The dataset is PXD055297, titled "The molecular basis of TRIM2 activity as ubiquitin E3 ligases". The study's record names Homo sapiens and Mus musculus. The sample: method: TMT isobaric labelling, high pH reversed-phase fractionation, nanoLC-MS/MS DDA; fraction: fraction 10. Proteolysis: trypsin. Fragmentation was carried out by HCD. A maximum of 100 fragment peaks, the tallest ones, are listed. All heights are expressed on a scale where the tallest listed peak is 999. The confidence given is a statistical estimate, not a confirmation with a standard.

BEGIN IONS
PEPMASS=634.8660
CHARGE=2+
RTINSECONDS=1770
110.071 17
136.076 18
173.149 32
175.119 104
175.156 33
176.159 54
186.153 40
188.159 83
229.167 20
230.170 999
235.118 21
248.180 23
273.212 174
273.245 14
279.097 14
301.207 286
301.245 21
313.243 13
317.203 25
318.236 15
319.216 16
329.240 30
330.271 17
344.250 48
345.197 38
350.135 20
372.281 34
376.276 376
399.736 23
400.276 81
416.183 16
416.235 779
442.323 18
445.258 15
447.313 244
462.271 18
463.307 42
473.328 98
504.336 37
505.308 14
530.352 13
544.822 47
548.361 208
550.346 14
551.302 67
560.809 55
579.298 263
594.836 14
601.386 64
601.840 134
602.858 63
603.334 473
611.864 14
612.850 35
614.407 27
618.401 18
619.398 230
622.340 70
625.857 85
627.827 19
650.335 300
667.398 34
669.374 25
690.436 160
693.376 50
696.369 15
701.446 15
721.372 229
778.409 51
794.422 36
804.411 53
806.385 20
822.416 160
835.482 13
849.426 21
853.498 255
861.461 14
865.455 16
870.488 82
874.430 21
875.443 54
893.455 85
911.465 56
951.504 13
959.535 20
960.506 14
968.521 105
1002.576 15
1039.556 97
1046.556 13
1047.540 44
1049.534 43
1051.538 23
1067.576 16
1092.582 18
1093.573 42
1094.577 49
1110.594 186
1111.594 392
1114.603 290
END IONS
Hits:
1. [+229.1629]-ADYAATAK[+229.1629] - firm
PTMs: a TMT 6/10/11-plex tag on the N-terminus and a TMT 6/10/11-plex tag on K8
Chemical formula: C51[13C]8H95N11[15N]2O17
Bond coverage: 7 of 7
Neutral mass: 1267.717 Da
Marked peaks:
whole tag: 230.170
b2: 416.235
y1: 376.276
b4: 650.335
b1: 301.207
b3: 579.298
y6: 853.498
y2: 447.313
y4: 619.398
b5: 721.372
y3: 548.361
a1: 273.212
b6: 822.416
y5: 690.436
y7: 968.521
b7: 893.455
precursor-H2O++: 625.857
a4: 622.340
a3: 551.302
y4-H2O: 601.386
b7-H2O: 875.443
b6-H2O: 804.411
a5: 693.376
a6: 794.422
int(DYA): 350.135
imm Y: 136.076
int(DY): 279.097
y3-H2O: 530.352
y6-H2O: 835.482
y7-NH3: 951.504